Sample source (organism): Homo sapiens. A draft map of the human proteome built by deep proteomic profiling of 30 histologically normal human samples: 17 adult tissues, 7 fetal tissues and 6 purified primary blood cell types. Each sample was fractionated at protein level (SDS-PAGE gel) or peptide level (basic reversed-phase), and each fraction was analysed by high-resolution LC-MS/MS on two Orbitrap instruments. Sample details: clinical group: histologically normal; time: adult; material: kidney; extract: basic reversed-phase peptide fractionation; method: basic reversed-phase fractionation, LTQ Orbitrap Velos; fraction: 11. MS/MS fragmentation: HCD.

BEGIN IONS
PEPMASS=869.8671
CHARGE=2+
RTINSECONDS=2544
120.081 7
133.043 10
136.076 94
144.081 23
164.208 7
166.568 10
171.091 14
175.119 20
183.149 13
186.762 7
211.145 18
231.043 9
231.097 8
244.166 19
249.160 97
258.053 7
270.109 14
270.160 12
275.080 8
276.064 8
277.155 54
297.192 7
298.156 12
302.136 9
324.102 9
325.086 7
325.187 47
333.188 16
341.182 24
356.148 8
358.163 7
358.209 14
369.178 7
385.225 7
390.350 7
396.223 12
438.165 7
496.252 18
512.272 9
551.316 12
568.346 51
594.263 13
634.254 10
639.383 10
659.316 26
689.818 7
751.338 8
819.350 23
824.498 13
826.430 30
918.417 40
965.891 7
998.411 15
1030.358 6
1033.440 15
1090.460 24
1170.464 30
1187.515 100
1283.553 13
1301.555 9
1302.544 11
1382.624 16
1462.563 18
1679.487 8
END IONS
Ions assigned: 175.119 [y1 +R]; 333.188 [y3 +AS]; 496.252 [y4 +Y]; 659.316 [y5 +Y]; 819.350 [y6 +C[Carbamidomethyl]]; 918.417 [y7 +V]; 1033.440 [y8 +D]; 1090.460 [y9 +G]; 1187.515 [y10 +P]; 594.263 [y10 2+]; 1302.544 [y11 +N[Deamidated]]; 1462.563 [y12 +C[Carbamidomethyl]]; 277.155 [b2 +LY]; 249.160 [a2]; 270.109 [internal N[Deamidated]PG]; 276.064 [internal C[Carbamidomethyl]N[Deamidated]]; 324.102 [internal YC[Carbamidomethyl]]; 369.178 [internal PGDV]; 133.043 [immonium C(cam)]; 136.076 [immonium Y]
Proposed sequence: LYC[Carbamidomethyl]N[Deamidated]PGDVC[Carbamidomethyl]YYASR
Match confidence: firm
Not ruled out: none
PTMs: carbamidomethylation on C3, deamidation on N4 and carbamidomethylation on C9
Elemental formula: C75H107N19O25S2
Theoretical neutral mass: 1737.7127 Da
Bonds covered: 11 of 13
Source protein: Collagen alpha-2(IV) chain (COL4A2, P08572)